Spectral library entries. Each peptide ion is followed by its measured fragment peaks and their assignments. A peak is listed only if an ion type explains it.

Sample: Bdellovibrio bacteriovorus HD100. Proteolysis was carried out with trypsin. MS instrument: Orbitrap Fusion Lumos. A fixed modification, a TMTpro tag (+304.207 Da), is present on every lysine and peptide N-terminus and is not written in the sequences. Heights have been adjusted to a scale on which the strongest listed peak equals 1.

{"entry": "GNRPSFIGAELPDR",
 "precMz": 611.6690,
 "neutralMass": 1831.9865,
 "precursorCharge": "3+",
 "mzs": [175.118, 316.693, 370.172, 387.198, 500.281, 567.323, 602.839, 615.352, 667.362, 700.362, 723.901, 757.382, 799.442, 829.933, 946.503, 1017.541, 1201.622],
 "intensities": [0.796, 0.253, 0.439, 0.209, 0.399, 0.136, 0.178, 0.189, 1.000, 0.126, 0.198, 0.493, 0.097, 0.323, 0.099, 0.119, 0.529],
 "ion": ["y1", "b3++", "y3-NH3", "y3", "y4", "b8++", "b9++", "b3-NH3", "b10++", "y6", "b11++", "y7", "b5-NH3", "b13++", "b6-NH3", "y9", "y11"]}
Posterior probability: 99%

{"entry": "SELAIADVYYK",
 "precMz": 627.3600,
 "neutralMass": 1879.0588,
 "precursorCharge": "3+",
 "mzs": [136.075, 300.154, 305.215, 451.319, 521.287, 614.382, 634.372, 705.409, 777.445, 818.494, 889.527, 991.546, 1004.556],
 "intensities": [0.194, 0.081, 0.055, 0.467, 0.097, 0.448, 0.300, 1.000, 0.311, 0.104, 0.043, 0.038, 0.312],
 "ion": ["Imm-Y", "internal-IAD", "tag ion", "y1", "b2", "y2", "b3", "b4", "y3", "b5", "b6", "y5", "b7"]}
Posterior probability: 99%

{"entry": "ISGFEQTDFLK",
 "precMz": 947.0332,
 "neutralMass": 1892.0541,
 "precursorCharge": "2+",
 "mzs": [305.214, 390.303, 418.297, 451.319, 505.329, 564.404, 709.415, 711.473, 826.498, 838.461, 927.547, 938.026, 966.525, 1067.566, 1182.594, 1329.664, 1475.760],
 "intensities": [0.456, 0.280, 0.745, 1.000, 0.145, 0.232, 0.225, 0.470, 0.164, 0.414, 0.211, 0.183, 0.179, 0.143, 0.449, 0.194, 0.283],
 "ion": ["tag ion", "a1", "b1", "y1", "b2", "y2", "b4", "y3", "y4", "b5", "y5", "p-H2O++", "b6", "b7", "b8", "b9", "y10"]}
Posterior probability: 99%

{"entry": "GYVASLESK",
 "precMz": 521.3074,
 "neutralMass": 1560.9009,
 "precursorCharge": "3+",
 "mzs": [136.075, 201.123, 243.133, 269.680, 305.214, 362.236, 451.319, 497.303, 525.298, 538.351, 596.371, 624.367, 649.383, 667.394, 695.404, 764.425, 782.435, 867.512],
 "intensities": [0.266, 0.065, 0.062, 0.076, 0.208, 0.127, 0.677, 0.106, 0.941, 1.000, 0.129, 0.876, 0.211, 0.540, 0.644, 0.733, 0.553, 0.062],
 "ion": ["Imm-Y", "internal-SL", "internal-LE", "y2++", "tag ion", "b1", "y1", "a2", "b2", "y2", "a3", "b3", "y3-H2O", "y3", "b4", "b5-H2O", "b5", "y5"]}
Posterior probability: 99%